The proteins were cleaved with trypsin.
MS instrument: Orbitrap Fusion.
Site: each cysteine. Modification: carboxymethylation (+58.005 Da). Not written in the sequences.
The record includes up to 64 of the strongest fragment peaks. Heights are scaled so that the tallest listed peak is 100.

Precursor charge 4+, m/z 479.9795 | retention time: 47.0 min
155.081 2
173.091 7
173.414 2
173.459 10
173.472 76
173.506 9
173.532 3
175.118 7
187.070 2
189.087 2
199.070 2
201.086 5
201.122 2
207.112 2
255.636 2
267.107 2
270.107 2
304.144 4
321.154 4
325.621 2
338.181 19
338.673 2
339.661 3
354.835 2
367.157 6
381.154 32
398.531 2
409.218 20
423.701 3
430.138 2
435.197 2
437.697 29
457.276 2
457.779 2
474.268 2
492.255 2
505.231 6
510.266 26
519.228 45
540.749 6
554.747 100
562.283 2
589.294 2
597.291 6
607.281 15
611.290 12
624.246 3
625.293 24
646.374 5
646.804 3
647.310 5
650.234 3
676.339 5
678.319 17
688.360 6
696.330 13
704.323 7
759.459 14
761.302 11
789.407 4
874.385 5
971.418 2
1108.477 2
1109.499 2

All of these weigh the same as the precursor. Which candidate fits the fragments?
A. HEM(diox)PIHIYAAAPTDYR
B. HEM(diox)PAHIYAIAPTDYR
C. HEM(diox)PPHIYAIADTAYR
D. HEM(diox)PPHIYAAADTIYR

HEM(diox)PPHIYAIADTAYR, labeled C.

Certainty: good, 90%
Identified fragments: y1 at 175.118; y2 at 338.181; y3 at 409.218; y4 at 510.266; y4 2+ at 255.636; y5 at 625.293; y6 at 696.330; b2 at 267.107; b3 at 430.138; b5 at 624.246; b6 at 761.302; b6 2+ at 381.154; b7 at 874.385; b7 2+ at 437.697; b8 2+ at 519.228; b9 at 1108.477; b9 2+ at 554.747; b10 2+ at 611.290; b11 2+ at 646.804; b12 2+ at 704.323; y2-NH3 at 321.154; y4-H2O at 492.255; y5-H2O at 607.281; y5-H2O 2+ at 304.144; y6-H2O at 678.319; y6-H2O 2+ at 339.661; internal-TA-H2O at 155.081; internal-TA at 173.091; internal-AD at 187.070